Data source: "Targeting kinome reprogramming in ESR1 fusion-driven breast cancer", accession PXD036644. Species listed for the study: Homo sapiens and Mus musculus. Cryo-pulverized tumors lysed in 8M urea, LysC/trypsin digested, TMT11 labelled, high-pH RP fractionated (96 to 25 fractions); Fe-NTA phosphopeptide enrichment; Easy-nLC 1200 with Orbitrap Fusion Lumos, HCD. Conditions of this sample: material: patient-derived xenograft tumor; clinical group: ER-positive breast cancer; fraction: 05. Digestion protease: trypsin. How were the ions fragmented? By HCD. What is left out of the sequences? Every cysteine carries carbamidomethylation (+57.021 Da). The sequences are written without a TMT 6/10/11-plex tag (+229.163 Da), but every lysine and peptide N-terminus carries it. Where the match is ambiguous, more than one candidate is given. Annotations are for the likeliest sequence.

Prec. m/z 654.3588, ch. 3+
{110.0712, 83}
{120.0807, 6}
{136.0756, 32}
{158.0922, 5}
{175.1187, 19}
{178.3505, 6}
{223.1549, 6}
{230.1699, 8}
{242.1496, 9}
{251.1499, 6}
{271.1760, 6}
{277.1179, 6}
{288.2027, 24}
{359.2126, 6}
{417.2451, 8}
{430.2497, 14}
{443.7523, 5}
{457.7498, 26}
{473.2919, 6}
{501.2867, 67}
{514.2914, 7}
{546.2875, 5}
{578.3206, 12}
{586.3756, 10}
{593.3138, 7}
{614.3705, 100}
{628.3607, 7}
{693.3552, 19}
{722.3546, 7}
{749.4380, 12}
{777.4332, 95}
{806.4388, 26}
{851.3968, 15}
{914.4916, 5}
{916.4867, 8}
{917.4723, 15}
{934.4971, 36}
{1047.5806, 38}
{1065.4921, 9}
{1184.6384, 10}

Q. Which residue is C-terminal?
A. R, arginine.

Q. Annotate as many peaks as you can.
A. 614.3705 = b4, 777.4332 = b5, 110.0712 = immonium H, 501.2867 = b3, 1047.5806 = y8, 934.4971 = y7, 136.0756 = immonium Y, 806.4388 = y6, 457.7498 = b6++, 288.2027 = y2, 175.1187 = y1, 693.3552 = y5, 917.4723 = y7-NH3, 430.2497 = b2, 749.4380 = a5, 578.3206 = b8++, 586.3756 = a4, 1184.6384 = y9, 242.1496 = internal-LQ, 916.4867 = y7-H2O, 417.2451 = y3, 230.1699 = whole tag, 514.2914 = b7++, 359.2126 = b1, 120.0807 = immonium F, 223.1549 = internal-HL-CO, 473.2919 = a3, 277.1179 = internal-FE, 271.1760 = y2-NH3, 251.1499 = internal-HL, 158.0922 = y1-NH3, 546.2875 = y4, 914.4916 = b6

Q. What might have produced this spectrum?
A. EAAIYHLQLFEELR
Confidence: 0.99

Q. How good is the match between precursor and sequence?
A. The mass error is -3.8 ppm, as the calculated m/z is 654.3613.

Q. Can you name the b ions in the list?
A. b1, b2, b3, b4, b5, b6, b7 and b8.

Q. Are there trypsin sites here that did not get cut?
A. No missed sites.

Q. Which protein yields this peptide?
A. Pyruvate kinase PKM (PKM, P14618, Homo sapiens), residues 386 to 399 (shared; other genes: 1).